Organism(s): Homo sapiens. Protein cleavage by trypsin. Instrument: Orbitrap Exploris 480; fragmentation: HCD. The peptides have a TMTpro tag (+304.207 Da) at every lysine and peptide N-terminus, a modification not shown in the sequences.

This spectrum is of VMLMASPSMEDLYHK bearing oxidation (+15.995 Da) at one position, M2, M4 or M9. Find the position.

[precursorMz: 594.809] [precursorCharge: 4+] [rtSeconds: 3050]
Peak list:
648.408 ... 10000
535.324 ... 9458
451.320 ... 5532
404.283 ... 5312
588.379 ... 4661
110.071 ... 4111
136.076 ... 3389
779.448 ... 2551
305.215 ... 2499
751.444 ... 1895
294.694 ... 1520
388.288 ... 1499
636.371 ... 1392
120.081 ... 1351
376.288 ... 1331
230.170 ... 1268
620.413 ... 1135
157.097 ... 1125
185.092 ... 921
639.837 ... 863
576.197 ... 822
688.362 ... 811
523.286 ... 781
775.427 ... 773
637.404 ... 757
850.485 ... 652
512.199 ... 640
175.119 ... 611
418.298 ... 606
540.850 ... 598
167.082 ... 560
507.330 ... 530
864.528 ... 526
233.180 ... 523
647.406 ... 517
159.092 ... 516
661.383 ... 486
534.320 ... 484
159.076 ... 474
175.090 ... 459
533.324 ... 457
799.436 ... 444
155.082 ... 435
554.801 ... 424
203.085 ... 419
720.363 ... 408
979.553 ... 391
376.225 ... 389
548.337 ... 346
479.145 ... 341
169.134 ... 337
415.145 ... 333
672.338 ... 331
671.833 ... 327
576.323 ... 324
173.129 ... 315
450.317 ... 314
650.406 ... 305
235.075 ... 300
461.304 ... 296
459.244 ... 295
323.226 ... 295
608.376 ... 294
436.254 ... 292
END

So it is M9: VMLMASPSM(ox)EDLYHK. y9++ at 720.363, b4 at 779.448 and b5 at 850.485 will fit M9 but will not fit M4. A fit to b2 at 535.324, b3 at 648.408 and b4 at 779.448 is obtained with M9 and not with M2.

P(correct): 99%
Fragment ions: 110.071: H immonium, 136.076: Y immonium, 157.097: SP-CO internal, 159.076: AS internal, 167.082: SP-H2O internal, 175.090: MA-CO internal, 185.092: SP internal, 203.085: MA internal, 235.075: SM(ox) internal, 294.694: y2++, 305.215: tag ion, 376.225: y3++, 376.288: a1, 404.283: b1, 451.320: y1, 479.145: SM(ox)ED internal, 507.330: a2, 535.324: b2, 554.801: y6++, 576.197: PSM(ox)ED internal, 588.379: y2, 620.413: a3, 639.837: y8-CH4SO++, 648.408: b3, 671.833: y8++, 672.338: y8++ isotope, 688.362: y9-CH4SO++, 720.363: y9++, 751.444: y3, 779.448: b4, 850.485: b5, 864.528: y4, 979.553: y5